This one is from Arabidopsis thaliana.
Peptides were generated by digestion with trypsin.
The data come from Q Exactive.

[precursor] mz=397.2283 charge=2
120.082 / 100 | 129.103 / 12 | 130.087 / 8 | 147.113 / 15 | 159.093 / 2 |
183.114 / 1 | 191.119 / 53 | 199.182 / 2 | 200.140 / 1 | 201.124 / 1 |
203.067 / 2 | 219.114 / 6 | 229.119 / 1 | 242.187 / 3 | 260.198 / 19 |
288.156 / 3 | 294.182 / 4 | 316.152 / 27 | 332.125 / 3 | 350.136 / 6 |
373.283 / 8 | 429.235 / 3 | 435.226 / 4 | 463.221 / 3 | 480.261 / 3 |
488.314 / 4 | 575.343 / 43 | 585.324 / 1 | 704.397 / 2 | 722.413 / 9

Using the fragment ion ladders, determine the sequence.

The precursor's neutral mass is 792.442 Da, given m/z 397.2283 and charge 2+.

With water plus a proton (19.018) as the starting point, the y ladder from the C-terminus reads:
y1 147.113: +128.095 = K
y2 260.198: +113.085 = L/I
y3 373.283: +113.085 = L/I
y4 488.314: +115.031 = D
y5 575.343: +87.029 = S
y6 722.413: +147.070 = F
The last y ion falls 71.04 short of MH+, which corresponds to A

For the matched peptide, AFSDILK, the calculated mass is 792.438 Da. Note that the steps do not separate L from I.

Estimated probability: 99%
Peaks accounted for: 120.082 is imm F; 129.103 is y1-H2O; 130.087 is y1-NH3; 147.113 is y1; 191.119 is a2; 201.124 is DI-CO internal; 203.067 is SD internal; 219.114 is b2; 229.119 is DI internal; 242.187 is y2-H2O; 260.198 is y2; 316.152 is SDI internal; 332.125 is FSD-H2O internal; 350.136 is FSD internal; 373.283 is y3; 429.235 is SDIL internal; 463.221 is FSDI internal; 488.314 is y4; 575.343 is y5; 704.397 is y6-H2O; 722.413 is y6